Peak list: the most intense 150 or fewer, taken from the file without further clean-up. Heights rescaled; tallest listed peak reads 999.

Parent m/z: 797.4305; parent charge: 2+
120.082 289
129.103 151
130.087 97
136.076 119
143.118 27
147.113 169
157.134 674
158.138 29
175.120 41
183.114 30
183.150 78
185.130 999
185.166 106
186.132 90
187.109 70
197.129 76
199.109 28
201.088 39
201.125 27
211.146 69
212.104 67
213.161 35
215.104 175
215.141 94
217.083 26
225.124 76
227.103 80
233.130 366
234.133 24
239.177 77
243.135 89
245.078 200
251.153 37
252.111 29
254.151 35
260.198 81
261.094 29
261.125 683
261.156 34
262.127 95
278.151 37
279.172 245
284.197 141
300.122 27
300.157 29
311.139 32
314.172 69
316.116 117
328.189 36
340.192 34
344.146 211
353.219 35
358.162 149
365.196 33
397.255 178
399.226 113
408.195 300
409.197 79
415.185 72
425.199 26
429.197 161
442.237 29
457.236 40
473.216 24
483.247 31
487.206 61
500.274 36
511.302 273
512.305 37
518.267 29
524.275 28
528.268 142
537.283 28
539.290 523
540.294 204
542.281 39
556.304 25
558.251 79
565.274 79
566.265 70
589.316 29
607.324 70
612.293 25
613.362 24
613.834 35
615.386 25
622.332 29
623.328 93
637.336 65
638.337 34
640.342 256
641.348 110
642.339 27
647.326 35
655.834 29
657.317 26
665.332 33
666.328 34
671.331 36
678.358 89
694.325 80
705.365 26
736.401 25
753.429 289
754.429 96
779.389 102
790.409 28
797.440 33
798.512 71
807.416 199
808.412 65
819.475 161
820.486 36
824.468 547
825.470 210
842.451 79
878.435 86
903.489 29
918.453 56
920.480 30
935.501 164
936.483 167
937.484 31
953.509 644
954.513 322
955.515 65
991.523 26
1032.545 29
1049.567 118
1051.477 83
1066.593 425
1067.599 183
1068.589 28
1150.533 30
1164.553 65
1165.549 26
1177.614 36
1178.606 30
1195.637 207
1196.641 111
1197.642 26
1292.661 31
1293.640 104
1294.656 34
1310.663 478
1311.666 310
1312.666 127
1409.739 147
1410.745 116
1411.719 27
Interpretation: ALVDELEALENHLK
Conf.: almost certain, 99%
PTMs: none
Error: +3.4 ppm
Bonds covered: 12 of 13
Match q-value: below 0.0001
Observed mass: 1592.846 Da
Residues whose order the peaks leave open: A1-L2
Explained peaks:
| m/z | ion |
|---|---|
| 129.103 | y(1)-H2O |
| 130.087 | y(1)-NH3 |
| 147.113 | y(1) |
| 157.134 | a(2) |
| 158.138 | a(2) isotope |
| 185.130 | b(2) |
| 185.166 | LV-CO internal |
| 186.132 | b(2) isotope |
| 187.109 | VD-CO internal |
| 201.088 | EA internal |
| 213.161 | LV internal |
| 215.104 | VD internal |
| 215.141 | EL-CO internal |
| 217.083 | DE-CO internal |
| 225.124 | EL-H2O internal |
| 243.135 | EL internal |
| 245.078 | DE internal |
| 251.153 | HL internal |
| 252.111 | NH internal |
| 260.198 | y(2) |
| 284.197 | b(3) |
| 314.172 | LEA internal |
| 328.189 | LVD internal |
| 344.146 | VDE internal |
| 358.162 | DEL internal |
| 365.196 | NHL internal |
| 397.255 | y(3) |
| 399.226 | b(4) |
| 487.206 | DELE internal |
| 500.274 | a(5) |
| 511.302 | y(4) |
| 512.305 | y(4) isotope |
| 528.268 | b(5) |
| 589.316 | y(10)-H2O++ |
| 622.332 | y(5)-H2O |
| 640.342 | y(5) |
| 641.348 | y(5) isotope |
| 647.326 | y(11)-NH3++ |
| 655.834 | y(11)++ |
| 705.365 | y(12)++ |
| 736.401 | y(6)-NH3 |
| 753.429 | y(6) |
| 754.429 | y(6) isotope |
| 824.468 | y(7) |
| 825.470 | y(7) isotope |
| 935.501 | y(8)-H2O |
| 936.483 | y(8)-NH3 |
| 937.484 | y(8)-NH3 isotope |
| 953.509 | y(8) |
| 954.513 | y(8) isotope |
| 955.515 | y(8) 2nd isotope |
| 1049.567 | y(9)-NH3 |
| 1066.593 | y(9) |
| 1067.599 | y(9) isotope |
| 1177.614 | y(10)-H2O |
| 1195.637 | y(10) |
| 1196.641 | y(10) isotope |
| 1197.642 | y(10) 2nd isotope |
| 1292.661 | y(11)-H2O |
| 1293.640 | y(11)-NH3 |
| 1310.663 | y(11) |
| 1311.666 | y(11) isotope |
| 1312.666 | y(11) 2nd isotope |
| 1409.739 | y(12) |
| 1410.745 | y(12) isotope |

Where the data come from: This one is from Arabidopsis thaliana. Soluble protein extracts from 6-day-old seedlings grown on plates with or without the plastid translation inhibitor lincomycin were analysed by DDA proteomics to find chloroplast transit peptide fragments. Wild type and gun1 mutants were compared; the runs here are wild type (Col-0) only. Sample conditions: strain: Col-0; genotype: wild type; material: seedlings (cotyledons); treatment: none (no lincomycin); time: 6 days after sowing; extract: soluble protein fraction. Digestion protease: trypsin. Spectra from Q Exactive.